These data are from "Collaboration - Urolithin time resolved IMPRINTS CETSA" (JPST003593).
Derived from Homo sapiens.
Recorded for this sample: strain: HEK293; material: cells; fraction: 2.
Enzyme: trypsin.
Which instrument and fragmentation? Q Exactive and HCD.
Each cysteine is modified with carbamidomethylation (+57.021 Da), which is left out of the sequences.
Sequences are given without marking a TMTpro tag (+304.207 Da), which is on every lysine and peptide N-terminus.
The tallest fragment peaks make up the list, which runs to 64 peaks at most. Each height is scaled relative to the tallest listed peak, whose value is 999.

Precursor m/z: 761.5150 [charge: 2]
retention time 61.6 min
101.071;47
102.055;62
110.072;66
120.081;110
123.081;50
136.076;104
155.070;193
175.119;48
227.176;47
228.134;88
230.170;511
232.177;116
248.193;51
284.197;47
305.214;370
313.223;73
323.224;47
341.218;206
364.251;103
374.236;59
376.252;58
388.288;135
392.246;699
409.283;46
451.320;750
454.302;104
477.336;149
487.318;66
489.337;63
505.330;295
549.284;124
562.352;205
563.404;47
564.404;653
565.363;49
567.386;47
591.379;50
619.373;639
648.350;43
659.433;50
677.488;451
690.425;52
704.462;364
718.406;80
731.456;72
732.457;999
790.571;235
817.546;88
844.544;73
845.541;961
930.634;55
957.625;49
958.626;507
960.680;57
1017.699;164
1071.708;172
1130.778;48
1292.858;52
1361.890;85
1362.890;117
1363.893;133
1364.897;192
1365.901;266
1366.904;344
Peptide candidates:
1) SIGGIIILK (99%)
PTMs: only the fixed ones | Chemical formula: C59[13C]14H130N12[15N]4O17 | Precursor error: +0.2 ppm | Source protein: 26S proteasome non-ATPase regulatory subunit 1 (PSMD1, Q99460) | Protein positions: 907-915 | Taxon: Homo sapiens | Precursor neutral mass: 1521.015 Da | Cleavage: one end was not made by the enzyme | Stretches of unproven order: none
Assigned peaks: internal II at 227.18 | internal IGG at 228.13 | internal GII at 284.20 | whole tag at 305.21 | internal IGGI at 341.22 | a1+ at 364.25 | b1+ at 392.25 | y1+ at 451.32 | a2+ at 477.34 | b2-H2O+ at 487.32 | b2+ at 505.33 | b3+ at 562.35 | y2+ at 564.40 | a4+ at 591.38 | b4+ at 619.37 | y3+ at 677.49 | a5+ at 704.46 | b5+ at 732.46 | y4+ at 790.57 | a6+ at 817.55 | b6+ at 845.54 | a7+ at 930.63 | b7+ at 958.63 | y6+ at 960.68 | y7+ at 1017.70 | b8+ at 1071.71 | y8+ at 1130.78